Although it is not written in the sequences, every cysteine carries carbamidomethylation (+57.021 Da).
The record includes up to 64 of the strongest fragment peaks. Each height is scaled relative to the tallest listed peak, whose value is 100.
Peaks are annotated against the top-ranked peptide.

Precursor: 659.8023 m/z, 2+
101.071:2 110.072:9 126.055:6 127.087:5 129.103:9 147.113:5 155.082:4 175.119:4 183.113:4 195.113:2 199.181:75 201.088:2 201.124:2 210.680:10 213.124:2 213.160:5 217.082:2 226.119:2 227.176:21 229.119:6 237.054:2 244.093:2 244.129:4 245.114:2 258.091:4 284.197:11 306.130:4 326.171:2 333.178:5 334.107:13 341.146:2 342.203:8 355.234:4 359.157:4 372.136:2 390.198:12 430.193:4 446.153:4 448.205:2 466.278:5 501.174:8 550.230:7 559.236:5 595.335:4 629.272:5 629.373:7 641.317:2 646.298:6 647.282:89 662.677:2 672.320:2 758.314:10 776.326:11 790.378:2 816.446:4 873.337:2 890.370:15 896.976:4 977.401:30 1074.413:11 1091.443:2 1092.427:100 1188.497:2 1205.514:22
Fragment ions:
  129.103 y(1)-H2O
  147.113 y(1)
  199.181 a(2)
  201.124 internal LD-CO
  227.176 b(2)
  229.119 internal LD
  244.093 internal NE
  258.091 internal PC
  333.178 y(3)
  341.146 internal NEP
  342.203 b(3)
  372.136 internal PCGG
  390.198 y(4)
  430.193 internal LDSN
  446.153 internal DSNE
  501.174 internal NEPC
  550.230 y(5)
  647.282 y(6)
  672.320 b(6)
  758.314 y(7)-H2O
  776.326 y(7)
  873.337 y(8)-NH3
  890.370 y(8)
  977.401 y(9)
  1074.413 y(10)-H2O
  1092.427 y(10)
  1205.514 y(11)
Peptide: ILDSNEPCGGQ(deam)K, probability 0.99
Share of listed intensity explained: 75%
Backbone bonds with an ion: 10 of 11
Source protein: Alpha-2-macroglobulin-like protein 1 (A2ML1, A8K2U0)
Position in protein: 874-885
Order not shown by the fragments: G10-Q11

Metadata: The sample originates from Homo sapiens. Sample details: material: stimulated saliva; extract: LysC and trypsin digest; method: nano-LC C18 reversed phase, Q Exactive HF, top12 DDA HCD. Digested with trypsin. The peptide ions were fragmented by HCD.